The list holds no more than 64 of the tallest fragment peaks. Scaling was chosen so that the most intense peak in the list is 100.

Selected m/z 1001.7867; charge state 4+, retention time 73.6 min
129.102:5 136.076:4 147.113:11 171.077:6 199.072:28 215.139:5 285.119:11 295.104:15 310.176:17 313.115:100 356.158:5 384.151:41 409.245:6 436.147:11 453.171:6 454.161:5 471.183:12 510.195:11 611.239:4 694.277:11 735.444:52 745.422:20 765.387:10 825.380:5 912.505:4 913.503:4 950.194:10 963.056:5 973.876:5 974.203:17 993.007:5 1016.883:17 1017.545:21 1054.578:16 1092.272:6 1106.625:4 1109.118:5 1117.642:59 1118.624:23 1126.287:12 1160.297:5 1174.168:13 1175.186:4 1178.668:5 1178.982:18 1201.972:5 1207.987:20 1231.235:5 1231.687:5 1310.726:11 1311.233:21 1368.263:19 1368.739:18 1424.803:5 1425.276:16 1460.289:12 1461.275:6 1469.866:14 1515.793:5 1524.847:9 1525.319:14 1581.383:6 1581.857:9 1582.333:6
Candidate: [Delta:H(2)C(2)]-DGNASGTTLLEALDC[Carbamidomethyl]ILPPTRPTDKPLRLPLQDVYK
Estimated confidence: tentative
Observed mass: 4003.118 Da
Fragment assignments: 313.12: b3; 1117.64: y19^2+; 735.44: y12^2+; 384.15: b4; 199.07: b2; 1311.23: y22^2+ 13C; 745.42: y19^3+; 1368.26: y23^2+; 310.18: y2; 974.20: y25^3+ 13C; 1016.88: y26^3+; 1054.58: y27^3+; 295.10: b3-H2O; 1469.87: y12; 1174.17: y20^2+; 471.18: b5; 1460.29: y25^2+; 147.11: y1; 285.12: a3; 1310.73: y22^2+; 510.20: b6-H2O; 950.19: y24^3+; 1524.85: y26^2+; 1092.27: y28^3+; 171.08: a2; 409.25: y3; 453.17: b5-H2O; 1581.38: y27^2+; 215.14: internal TL; 356.16: a4; 454.16: b5-NH3; 973.88: y25^3+; 825.38: b9-H2O; 1109.12: y19-NH3^2+; 129.10: y1-H2O; 1178.67: y31^3+; 1424.80: y24^2+; 912.51: y23^3+; 611.24: b7-H2O; 136.08: immonium Y

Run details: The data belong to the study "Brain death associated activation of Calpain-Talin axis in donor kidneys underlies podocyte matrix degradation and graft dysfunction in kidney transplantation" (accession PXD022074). The material is from Homo sapiens. Sample conditions: run type: fraction series; material: kidney cortex biopsy, pooled; fraction: gel slice 14. Enzyme used for proteolysis: trypsin. What were the spectra measured on? Q Exactive HF.